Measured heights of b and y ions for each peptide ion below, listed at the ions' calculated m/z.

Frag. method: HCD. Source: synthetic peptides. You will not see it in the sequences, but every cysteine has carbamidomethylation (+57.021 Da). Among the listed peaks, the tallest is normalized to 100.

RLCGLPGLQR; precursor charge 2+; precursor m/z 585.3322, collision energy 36
175.119/100.0 = y1
487.245/11.1 = b4
570.336/55.6 = y5
600.329/77.8 = b5
740.441/22.2 = y7
754.403/55.6 = b7
867.487/55.6 = b8
900.472/55.6 = y8
995.545/33.3 = b9
1013.556/55.6 = y9

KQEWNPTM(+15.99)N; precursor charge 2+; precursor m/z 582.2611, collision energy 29
133.061/38.0 = y1
257.161/8.0 = b2
280.096/81.0 = y2
343.666/2.0 = b5++
381.144/15.0 = y3
386.203/12.0 = b3
392.193/2.0 = b6++
442.717/4.0 = b7++
478.197/100.0 = y4
516.234/4.0 = b8++
572.283/21.0 = b4
592.240/19.0 = y5
686.326/60.0 = b5
778.319/2.0 = y6
783.378/6.0 = b6
884.426/34.0 = b7
1031.462/12.0 = b8

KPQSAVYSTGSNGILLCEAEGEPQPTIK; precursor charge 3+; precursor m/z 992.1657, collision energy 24
147.113/16.2 = y1
226.155/4.1 = b2
260.197/6.8 = y2
354.214/2.7 = b3
361.245/2.7 = y3
458.297/72.9 = y4
512.283/2.7 = b5
586.356/1.4 = y5
611.351/17.6 = b6
639.310/31.1 = b13++
679.816/9.5 = y12++
683.409/100.0 = y6
695.852/17.6 = b14++
736.359/6.8 = y13++
752.394/16.2 = b15++
774.414/16.2 = b7
792.901/6.8 = y14++
808.936/10.8 = b16++
812.451/13.5 = y7
861.446/5.4 = b8
869.473/59.5 = y8
877.953/5.4 = y16++
888.951/4.1 = b17++
953.472/8.1 = b18++
962.494/6.8 = b9
988.991/8.1 = b19++
998.515/31.1 = y9
1053.512/12.2 = b20++
1069.552/29.7 = y10
1082.023/6.8 = b21++
1106.548/2.7 = b11
1146.544/20.3 = b22++
1198.595/21.6 = y11
1220.591/5.4 = b12
1259.100/9.5 = b24++
1277.612/6.8 = b13
1358.150/1.4 = b26++
1358.626/37.8 = y12
1390.696/16.2 = b14
1414.692/2.7 = b27++
1471.710/18.9 = y13
1503.780/13.5 = b15
1584.794/14.9 = y14
1616.864/13.5 = b16
1754.899/1.4 = y16

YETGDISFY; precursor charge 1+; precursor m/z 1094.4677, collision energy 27
182.081/3.0 = y1
293.113/61.0 = b2
329.150/20.0 = y2
394.161/22.0 = b3
416.182/10.0 = y3
451.182/4.0 = b4
529.266/6.0 = y4
566.209/100.0 = b5
679.293/45.0 = b6
766.325/33.0 = b7
802.362/13.0 = y7
913.394/18.0 = b8
931.404/2.0 = y8

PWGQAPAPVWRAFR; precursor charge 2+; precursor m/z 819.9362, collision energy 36
175.119/100.0 = y1
284.139/79.2 = b2
341.161/45.8 = b3
393.224/13.5 = y3
469.219/47.9 = b4
540.257/10.4 = b5
550.312/21.9 = y9++
678.370/15.6 = y12++
735.405/9.4 = y5
771.410/39.6 = y13++
931.526/12.5 = y7
1099.616/58.3 = y9
1170.653/10.4 = y10

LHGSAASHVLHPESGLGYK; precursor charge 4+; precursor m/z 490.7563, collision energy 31
147.113/27.0 = y1
251.150/59.0 = b2
308.172/4.0 = b3
310.176/7.0 = y2
367.198/14.0 = y3
370.865/2.0 = b11+++
381.188/20.0 = b8++
395.204/4.0 = b4
425.719/100.0 = y8++
430.722/24.0 = b9++
446.230/14.0 = b13+++
466.241/6.0 = b5
475.241/8.0 = b14+++
487.264/9.0 = b10++
494.248/17.0 = y9++
498.928/6.0 = y14+++
522.607/9.0 = y15+++
550.790/4.0 = y10++
551.618/2.0 = y16+++
555.794/7.0 = b11++
570.625/22.0 = y17+++
600.325/12.0 = y11++
616.311/10.0 = y18+++
624.335/49.0 = y6
668.841/14.0 = b13++
712.370/14.0 = y13++
740.868/8.0 = b15++
747.889/10.0 = y14++
753.378/28.0 = y7
761.369/5.0 = b8
783.407/5.0 = y15++
825.921/5.0 = b17++
826.923/3.0 = y16++
850.430/50.0 = y8
860.437/27.0 = b9
973.521/13.0 = b10
987.489/7.0 = y9
1100.573/7.0 = y10
1110.580/2.0 = b11

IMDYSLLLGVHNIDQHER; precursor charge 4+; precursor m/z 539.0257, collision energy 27
175.119/2.0 = y1
245.132/19.0 = b2
285.143/5.0 = y4++
304.162/1.0 = y2
360.159/9.0 = b3
402.199/5.0 = y10+++
439.893/8.0 = y11+++
441.220/2.0 = y3
456.220/1.0 = y7++
477.588/6.0 = y12+++
515.283/5.0 = y13+++
524.750/20.0 = y8++
544.294/3.0 = y14+++
569.279/8.0 = y4
574.284/8.0 = y9++
598.648/6.0 = y15+++
602.794/75.0 = y10++
610.254/4.0 = b5
636.990/13.0 = y16+++
659.337/80.0 = y11++
660.328/15.0 = b17+++
680.670/11.0 = y17+++
684.306/7.0 = y5
715.879/78.0 = y12++
723.338/6.0 = b6
772.421/38.0 = y13++
797.390/5.0 = y6
815.937/100.0 = y14++
836.422/3.0 = b7
897.468/24.0 = y15++
911.433/9.0 = y7
954.982/18.0 = y16++
1048.492/8.0 = y8
1204.582/4.0 = y10

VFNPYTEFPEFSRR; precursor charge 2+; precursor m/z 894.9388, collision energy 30
175.119/33.0 = y1
247.144/37.0 = b2
361.187/29.0 = b3
418.252/2.0 = y3
458.240/2.0 = b4
469.746/13.0 = y7++
565.320/21.0 = y4
584.791/3.0 = y9++
621.303/2.0 = b5
666.323/2.0 = y10++
714.849/100.0 = y11++
771.870/59.0 = y12++
791.416/20.0 = y6
845.405/18.0 = y13++
851.393/13.0 = b7
938.484/25.0 = y7
998.462/4.0 = b8
1067.527/7.0 = y8
1168.575/9.0 = y9
1331.638/2.0 = y10
1428.691/11.0 = y11
1614.759/5.0 = b13

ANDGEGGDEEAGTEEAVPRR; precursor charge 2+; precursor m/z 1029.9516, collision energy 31
175.119/11.0 = y1
186.087/2.0 = b2
358.136/2.0 = b4
428.273/8.0 = y3
543.289/4.0 = y10++
598.378/8.0 = y5
607.810/7.0 = y11++
672.331/41.0 = y12++
716.248/4.0 = b8
727.421/6.0 = y6
729.845/2.0 = y13++
786.866/23.0 = y15++
879.898/100.0 = y17++
937.412/7.0 = y18++
974.333/3.0 = b10
994.433/3.0 = y19++
1085.570/6.0 = y10
1214.612/3.0 = y11
1884.784/4.0 = b19

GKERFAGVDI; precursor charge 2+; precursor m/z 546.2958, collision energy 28
132.102/11.0 = y1
186.124/6.0 = b2
247.129/43.0 = y2
315.166/2.0 = b3
345.190/2.0 = b6++
346.197/1.0 = y3
373.701/3.0 = b7++
403.219/2.0 = y4
423.235/28.0 = b8++
471.267/2.0 = b4
480.749/100.0 = b9++
517.785/1.0 = y9++
618.336/2.0 = b5
689.373/8.0 = b6
746.394/6.0 = b7
777.425/2.0 = y7
845.463/27.0 = b8
906.468/8.0 = y8
960.490/15.0 = b9

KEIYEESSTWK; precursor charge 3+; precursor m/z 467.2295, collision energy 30
147.113/42.0 = y1
258.145/34.0 = b2
304.656/4.0 = y5++
333.192/55.0 = y2
369.177/3.0 = y6++
371.229/69.0 = b3
434.240/32.0 = y3
521.272/58.0 = y4
534.292/80.0 = b4
608.304/100.0 = y5
663.335/65.0 = b5
737.346/43.0 = y6
792.377/18.0 = b6
866.389/4.0 = y7

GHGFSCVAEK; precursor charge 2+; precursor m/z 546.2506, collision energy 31
147.113/20.0 = y1
195.088/99.0 = b2
252.109/19.0 = b3
276.155/12.0 = y2
323.624/2.0 = b6++
347.193/21.0 = y3
373.158/2.0 = b7++
399.178/5.0 = b4
446.261/6.0 = y4
486.210/3.0 = b5
517.740/26.0 = y9++
606.292/5.0 = y5
646.240/8.0 = b6
693.324/18.0 = y6
745.309/11.0 = b7
816.346/11.0 = b8
840.392/15.0 = y7
897.413/100.0 = y8
945.388/6.0 = b9

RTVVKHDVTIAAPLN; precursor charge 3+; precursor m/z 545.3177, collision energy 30
133.061/17.0 = y1
246.145/2.0 = y2
343.198/12.0 = y3
414.235/1.0 = y4
456.293/2.0 = b4
468.275/2.0 = b8++
518.799/4.0 = b9++
575.341/6.0 = b10++
589.830/8.0 = y11++
610.859/22.0 = b11++
646.378/100.0 = b12++
694.904/7.0 = b13++
751.446/7.0 = b14++
836.474/2.0 = b7